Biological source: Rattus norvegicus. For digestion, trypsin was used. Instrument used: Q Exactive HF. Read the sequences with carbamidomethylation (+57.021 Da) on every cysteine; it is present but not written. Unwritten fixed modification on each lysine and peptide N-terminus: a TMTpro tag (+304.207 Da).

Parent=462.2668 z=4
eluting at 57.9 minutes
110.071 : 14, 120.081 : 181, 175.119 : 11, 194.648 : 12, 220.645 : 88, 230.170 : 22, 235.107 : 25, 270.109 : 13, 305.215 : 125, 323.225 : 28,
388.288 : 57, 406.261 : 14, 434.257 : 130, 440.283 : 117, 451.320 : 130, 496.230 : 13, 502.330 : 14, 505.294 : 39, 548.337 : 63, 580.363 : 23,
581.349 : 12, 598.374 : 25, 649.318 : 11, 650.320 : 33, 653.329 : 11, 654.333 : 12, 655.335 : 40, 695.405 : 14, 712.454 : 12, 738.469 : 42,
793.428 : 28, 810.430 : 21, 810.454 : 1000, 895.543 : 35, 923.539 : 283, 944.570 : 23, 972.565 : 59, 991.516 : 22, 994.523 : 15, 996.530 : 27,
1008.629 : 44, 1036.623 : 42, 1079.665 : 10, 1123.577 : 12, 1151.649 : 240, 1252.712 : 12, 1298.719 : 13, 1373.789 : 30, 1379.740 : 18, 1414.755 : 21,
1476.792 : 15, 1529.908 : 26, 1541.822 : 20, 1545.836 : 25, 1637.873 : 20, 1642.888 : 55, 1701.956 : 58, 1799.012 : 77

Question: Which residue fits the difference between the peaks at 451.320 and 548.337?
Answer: Observed 97.017, residue mass 97.016, matched to aspartate (D) with dehydration.

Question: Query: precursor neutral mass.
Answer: In daltons, 1845.038, from (m/z − 1.00728) × 4.

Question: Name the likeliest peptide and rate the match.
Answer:
- HRPDLIDFD[-18.0106]K: very likely

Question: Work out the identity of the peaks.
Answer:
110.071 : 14 imm(H), 120.081 : 181 imm(F), 175.119 : 11 ?, 194.648 : 12 ?, 220.645 : 88 ?, 230.170 : 22 ?, 235.107 : 25 ?, 270.109 : 13 ?, 305.215 : 125 whole tag, 323.225 : 28 ?,
388.288 : 57 ?, 406.261 : 14 ?, 434.257 : 130 ?, 440.283 : 117 ?, 451.320 : 130 y1, 496.230 : 13 ?, 502.330 : 14 ?, 505.294 : 39 ?, 548.337 : 63 y2, 580.363 : 23 b2-H2O,
581.349 : 12 b2-NH3, 598.374 : 25 b2, 649.318 : 11 ?, 650.320 : 33 ?, 653.329 : 11 ?, 654.333 : 12 ?, 655.335 : 40 ?, 695.405 : 14 y3, 712.454 : 12 ?, 738.469 : 42 ?,
793.428 : 28 b4-NH3, 810.430 : 21 y4, 810.454 : 1000 b4, 895.543 : 35 a5, 923.539 : 283 b5, 944.570 : 23 ?, 972.565 : 59 ?, 991.516 : 22 ?, 994.523 : 15 ?, 996.530 : 27 ?,
1008.629 : 44 a6, 1036.623 : 42 b6, 1079.665 : 10 ?, 1123.577 : 12 ?, 1151.649 : 240 b7, 1252.712 : 12 ?, 1298.719 : 13 b8, 1373.789 : 30 ?, 1379.740 : 18 ?, 1414.755 : 21 ?,
1476.792 : 15 ?, 1529.908 : 26 ?, 1541.822 : 20 ?, 1545.836 : 25 ?, 1637.873 : 20 ?, 1642.888 : 55 ?, 1701.956 : 58 ?, 1799.012 : 77 ?